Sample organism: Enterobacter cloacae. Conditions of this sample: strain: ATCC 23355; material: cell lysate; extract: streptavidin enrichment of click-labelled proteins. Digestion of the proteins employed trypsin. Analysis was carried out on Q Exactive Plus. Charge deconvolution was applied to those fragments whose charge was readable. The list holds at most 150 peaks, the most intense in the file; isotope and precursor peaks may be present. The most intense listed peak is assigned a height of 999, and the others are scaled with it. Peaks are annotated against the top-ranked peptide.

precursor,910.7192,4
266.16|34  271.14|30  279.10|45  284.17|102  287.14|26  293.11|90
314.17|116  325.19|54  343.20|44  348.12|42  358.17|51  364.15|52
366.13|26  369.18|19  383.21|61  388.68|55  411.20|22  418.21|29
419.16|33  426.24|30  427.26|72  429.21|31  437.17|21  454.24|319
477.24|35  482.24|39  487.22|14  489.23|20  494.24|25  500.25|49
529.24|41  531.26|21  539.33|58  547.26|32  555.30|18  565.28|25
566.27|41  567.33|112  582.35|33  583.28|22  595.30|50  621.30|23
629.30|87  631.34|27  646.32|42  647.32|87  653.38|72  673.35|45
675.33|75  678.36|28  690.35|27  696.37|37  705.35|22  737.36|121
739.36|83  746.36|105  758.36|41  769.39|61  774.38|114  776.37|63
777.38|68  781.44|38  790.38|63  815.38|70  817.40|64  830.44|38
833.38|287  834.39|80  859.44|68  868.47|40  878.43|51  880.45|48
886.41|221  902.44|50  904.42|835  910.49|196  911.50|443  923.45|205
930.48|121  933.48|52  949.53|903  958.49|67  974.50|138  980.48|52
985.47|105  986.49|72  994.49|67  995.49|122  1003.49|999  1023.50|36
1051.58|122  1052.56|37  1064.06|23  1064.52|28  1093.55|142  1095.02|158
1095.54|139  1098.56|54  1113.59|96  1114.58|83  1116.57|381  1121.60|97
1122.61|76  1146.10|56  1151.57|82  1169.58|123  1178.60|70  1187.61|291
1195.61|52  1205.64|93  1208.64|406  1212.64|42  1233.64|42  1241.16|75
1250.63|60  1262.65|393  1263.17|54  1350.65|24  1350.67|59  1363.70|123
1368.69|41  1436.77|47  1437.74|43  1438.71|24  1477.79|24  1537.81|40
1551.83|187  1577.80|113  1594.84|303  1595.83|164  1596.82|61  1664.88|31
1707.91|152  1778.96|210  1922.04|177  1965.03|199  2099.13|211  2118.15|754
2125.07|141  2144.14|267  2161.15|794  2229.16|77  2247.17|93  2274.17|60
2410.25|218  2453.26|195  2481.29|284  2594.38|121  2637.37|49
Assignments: 266.16 = y2-H2O, 271.14 = int(AQA), 284.17 = y2, 287.14 = b3, 293.11 = int(YE), 343.20 = int(AIGT), 358.17 = b4, 364.15 = int(AYE), 383.21 = int(PVW), 411.20 = b5-H2O, 429.21 = b5, 454.24 = int(PVWA), 477.24 = int(IAYE), 482.24 = b6-H2O, 500.25 = b6, 567.33 = int(PVWAI), 582.35 = y5, 629.30 = b7-H2O, 647.32 = b7, 653.38 = y6, 758.36 = b8-H2O, 776.37 = b8, 781.44 = y7, 815.38 = b9-H2O, 833.38 = b9, 834.39 = b9 13C, 886.41 = b10-H2O, 904.42 = b10, 949.53 = y9, 974.50 = y19-NH3^2+, 985.47 = b11-H2O, 986.49 = b11-H2O 13C, 1003.49 = b11, 1098.56 = b12-H2O, 1116.57 = b12, 1121.60 = y11, 1122.61 = y11 13C, 1169.58 = b13-H2O, 1187.61 = b13, 1208.64 = y12, 1262.65 = y24^2+, 1263.17 = y24^2+ 13C, 1350.67 = b14, 1436.77 = y14, 1537.81 = y15, 1577.80 = y16-NH3, 1594.84 = y16, 1595.83 = y16 13C, 1596.82 = y16 13C2, 1707.91 = y17, 1778.96 = y18, 1965.03 = y19, 2144.14 = y21-NH3, 2161.15 = y21, 2453.26 = y23, 2637.37 = y25
Best match: TQGAAAFEGAVIAYEPVWAIGTGK[Carbamyl]SATPAQAQAVHK [80%]